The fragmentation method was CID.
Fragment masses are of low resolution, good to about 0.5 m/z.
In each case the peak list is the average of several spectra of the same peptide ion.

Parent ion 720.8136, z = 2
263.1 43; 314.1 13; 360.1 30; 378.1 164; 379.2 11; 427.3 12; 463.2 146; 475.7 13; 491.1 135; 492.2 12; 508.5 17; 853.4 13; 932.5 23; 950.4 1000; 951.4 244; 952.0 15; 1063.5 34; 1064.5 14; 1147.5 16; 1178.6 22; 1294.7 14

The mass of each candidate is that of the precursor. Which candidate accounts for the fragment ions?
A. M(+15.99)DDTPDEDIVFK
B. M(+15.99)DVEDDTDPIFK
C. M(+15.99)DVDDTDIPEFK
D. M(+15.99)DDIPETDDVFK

Choice D, M(+15.99)DDIPETDDVFK. Matched b and y ions stand at 6 for A, 7 for B, 4 for C and 12 for D.

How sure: firm, 99%
Fragment ions: y8 (950.4); y8 isotope (951.4); b3 (378.1); a4 (463.2); b4 (491.1); b2 (263.1); y9 (1063.5); b3-H2O (360.1); y8-H2O (932.5); y10 (1178.6); b10 (1147.5); y9 isotope (1064.5); b4 isotope (492.2); b3 isotope (379.2)